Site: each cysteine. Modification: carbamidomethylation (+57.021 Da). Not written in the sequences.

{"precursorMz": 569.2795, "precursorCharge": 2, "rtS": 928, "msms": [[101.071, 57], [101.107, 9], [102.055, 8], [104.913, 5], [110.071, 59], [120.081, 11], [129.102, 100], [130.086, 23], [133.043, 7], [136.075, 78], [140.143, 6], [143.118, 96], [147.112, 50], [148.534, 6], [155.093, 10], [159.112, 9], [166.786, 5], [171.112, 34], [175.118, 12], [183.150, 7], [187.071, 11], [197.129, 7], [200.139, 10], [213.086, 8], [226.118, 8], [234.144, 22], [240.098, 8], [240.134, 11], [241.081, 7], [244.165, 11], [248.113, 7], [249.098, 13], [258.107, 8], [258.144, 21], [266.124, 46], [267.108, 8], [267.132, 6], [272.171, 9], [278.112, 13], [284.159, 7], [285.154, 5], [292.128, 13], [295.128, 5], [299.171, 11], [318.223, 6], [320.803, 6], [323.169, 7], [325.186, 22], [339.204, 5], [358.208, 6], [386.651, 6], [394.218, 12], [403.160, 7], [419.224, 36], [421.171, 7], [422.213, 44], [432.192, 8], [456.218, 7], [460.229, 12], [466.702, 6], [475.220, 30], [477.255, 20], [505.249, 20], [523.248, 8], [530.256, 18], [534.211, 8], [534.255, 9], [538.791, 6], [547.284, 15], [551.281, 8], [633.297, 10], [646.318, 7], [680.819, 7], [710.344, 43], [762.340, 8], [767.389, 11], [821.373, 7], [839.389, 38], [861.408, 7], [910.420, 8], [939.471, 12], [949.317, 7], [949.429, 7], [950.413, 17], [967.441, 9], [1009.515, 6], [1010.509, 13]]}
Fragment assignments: y1 +K at 147.112, y2 +S at 234.144, y4 +GQ at 419.224, y5 +Q at 547.284, y6 +Y at 710.344, y7 +E at 839.389, y8 +Q at 967.441, b2 +GL at 171.112, b3 +Q at 299.171, y1-H2O at 129.102, y1-NH3 at 130.086, y5-NH3 at 530.256, y7-H2O at 821.373, y8-H2O at 949.429, y8-NH3 at 950.413, y8-H2O²⁺ at 475.220, a2 at 143.118, int(QEY-H2O) at 403.160, int(QEY) at 421.171, int(LQEY) at 534.255, imm Q at 101.071, imm K at 101.107, imm E at 102.055, imm Y at 136.075
Proposed peptides:
  GLQEYQGQSK [firm]
Molecular formula: C48H76N14O18
Monoisotopic mass: 1136.5462 Da
Precursor error: -1.5 ppm
Share of listed intensity explained: 51%
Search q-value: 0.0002
Observed mass: 1136.544 Da
Stretches of unproven order: G1-L2, G7-Q8

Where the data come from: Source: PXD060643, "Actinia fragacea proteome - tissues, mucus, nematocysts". Species of origin: Actinia fragacea. Sample conditions: material: nematocysts; extract: SDT buffer protein extract, trypsin digest. Digestion of the proteins employed trypsin. The instrument in this experiment was Q Exactive HF.